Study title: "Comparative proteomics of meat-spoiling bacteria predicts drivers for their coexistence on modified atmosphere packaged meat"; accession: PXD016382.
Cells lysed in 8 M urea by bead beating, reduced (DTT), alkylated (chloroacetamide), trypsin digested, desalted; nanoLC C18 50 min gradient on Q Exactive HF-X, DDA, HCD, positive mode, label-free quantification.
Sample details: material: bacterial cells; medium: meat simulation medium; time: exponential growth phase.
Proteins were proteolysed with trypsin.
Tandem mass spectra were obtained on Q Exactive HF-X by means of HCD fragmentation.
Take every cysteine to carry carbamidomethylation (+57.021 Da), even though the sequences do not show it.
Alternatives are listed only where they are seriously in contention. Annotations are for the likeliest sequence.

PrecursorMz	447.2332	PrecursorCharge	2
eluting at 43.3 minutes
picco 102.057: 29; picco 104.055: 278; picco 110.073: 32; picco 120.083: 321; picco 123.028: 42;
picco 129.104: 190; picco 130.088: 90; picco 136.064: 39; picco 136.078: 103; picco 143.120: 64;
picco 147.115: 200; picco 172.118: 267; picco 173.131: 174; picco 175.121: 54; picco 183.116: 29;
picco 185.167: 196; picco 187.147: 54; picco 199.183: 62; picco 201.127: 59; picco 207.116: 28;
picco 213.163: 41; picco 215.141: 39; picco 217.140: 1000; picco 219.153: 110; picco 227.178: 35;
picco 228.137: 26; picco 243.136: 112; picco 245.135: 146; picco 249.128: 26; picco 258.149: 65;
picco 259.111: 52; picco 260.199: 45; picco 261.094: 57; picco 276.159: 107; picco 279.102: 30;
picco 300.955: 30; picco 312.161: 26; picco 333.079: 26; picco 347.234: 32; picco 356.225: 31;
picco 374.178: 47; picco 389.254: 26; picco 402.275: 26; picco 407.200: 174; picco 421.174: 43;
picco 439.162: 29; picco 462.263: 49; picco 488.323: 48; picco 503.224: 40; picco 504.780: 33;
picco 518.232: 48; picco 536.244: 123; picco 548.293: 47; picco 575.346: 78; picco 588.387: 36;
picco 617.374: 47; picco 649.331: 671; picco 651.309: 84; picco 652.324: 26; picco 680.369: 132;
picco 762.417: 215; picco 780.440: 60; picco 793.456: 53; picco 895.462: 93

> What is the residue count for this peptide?
Peptide length = 7 residues.

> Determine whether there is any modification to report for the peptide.
No reportable modification.

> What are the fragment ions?
217.140: a2 | 649.331: y5 | 104.055: imm M | 762.417: y6 | 147.115: y1 | 129.104: y1-H2O | 407.200: y3 | 245.135: b2 | 536.244: y4 | 243.136: LE internal | 276.159: y2 | 130.088: y1-NH3 | 258.149: y2-H2O | 199.183: IL-CO internal | 261.094: EM internal | 518.232: y4-H2O | 374.178: LEM internal | 503.224: LEME internal | 215.141: LE-CO internal | 227.178: IL internal | 356.225: ILE internal | 102.057: imm E

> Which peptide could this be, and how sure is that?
{"MILEMEK": "99%"}

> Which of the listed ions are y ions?
y1, y2, y3, y4, y5 and y6.

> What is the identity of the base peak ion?
m/z: 217.140 | Ion: a2 | Description: the first 2 residues (MI), charge 1+, minus CO